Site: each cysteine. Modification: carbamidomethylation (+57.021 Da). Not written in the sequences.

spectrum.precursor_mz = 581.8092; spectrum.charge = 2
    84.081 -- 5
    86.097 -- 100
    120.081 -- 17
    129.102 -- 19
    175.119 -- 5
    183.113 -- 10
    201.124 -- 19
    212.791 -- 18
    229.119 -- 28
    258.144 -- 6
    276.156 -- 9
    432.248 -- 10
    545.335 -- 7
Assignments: 276.156: y2 +EK | 432.248: y4 +GV | 545.335: y5 +L | 229.119: b2 +LD | 129.102: y1-H2O | 258.144: y2-H2O | 201.124: a2 | 84.081: immonium K-NH3 | 86.097: immonium L/I | 120.081: immonium F
Top candidate: LDANGFLGVEK (prob. 90%)
PTMs: none | Share of listed intensity explained: 87% | Backbone bonds with an ion: 4 of 10 | Stretches of unproven order: L1-D2, A3-F6, G8-V9, E10-K11

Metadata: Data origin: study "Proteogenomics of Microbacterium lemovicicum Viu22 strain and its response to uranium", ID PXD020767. The sample comes from Microbacterium sp. LEw-1055. Experimental condition: strain: Viu22. Protease: trypsin. Measured on Q Exactive HF.